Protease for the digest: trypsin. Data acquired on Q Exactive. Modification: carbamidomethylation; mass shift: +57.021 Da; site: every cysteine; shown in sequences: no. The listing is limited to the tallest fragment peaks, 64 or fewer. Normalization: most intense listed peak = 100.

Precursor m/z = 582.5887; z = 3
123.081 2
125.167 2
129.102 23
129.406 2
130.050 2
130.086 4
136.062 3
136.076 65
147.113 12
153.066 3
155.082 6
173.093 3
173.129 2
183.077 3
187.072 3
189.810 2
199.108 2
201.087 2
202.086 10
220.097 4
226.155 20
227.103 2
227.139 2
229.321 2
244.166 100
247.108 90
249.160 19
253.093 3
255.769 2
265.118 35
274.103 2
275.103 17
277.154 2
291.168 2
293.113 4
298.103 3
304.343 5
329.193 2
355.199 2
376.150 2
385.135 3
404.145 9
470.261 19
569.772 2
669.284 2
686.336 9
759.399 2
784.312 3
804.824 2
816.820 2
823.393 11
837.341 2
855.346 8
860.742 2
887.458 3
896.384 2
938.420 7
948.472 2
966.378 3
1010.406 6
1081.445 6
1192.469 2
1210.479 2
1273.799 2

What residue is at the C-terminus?
Lysine, written K.

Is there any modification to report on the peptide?
No modification to report.

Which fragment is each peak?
{"y1-H2O": 129.102, "y1-NH3": 130.086, "Y immonium": 136.076, "y1": 147.113, "internal EA-CO": 173.093, "internal EA-H2O": 183.077, "internal AD": 187.072, "internal EP-CO": 199.108, "internal EA": 201.087, "y2-H2O": 226.155, "internal EP": 227.103, "y2-NH3": 227.139, "y2": 244.166, "internal DH": 253.093, "a2": 265.118, "internal ADS": 274.103, "b2-H2O": 275.103, "b2": 293.113, "y3-H2O": 355.199, "b3-H2O": 404.145, "y4": 470.261, "y10²⁺": 569.772, "y6": 686.336, "y7": 823.393, "y8": 938.420}

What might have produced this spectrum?
- EYEADSLDHSEPEPK [very strong, 99%]

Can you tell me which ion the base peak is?
At m/z 244.166: y2, corresponding to the last 2 residues (PK), charge 1+.

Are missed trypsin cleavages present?
Missed sites: 0.

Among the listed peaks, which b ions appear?
b2.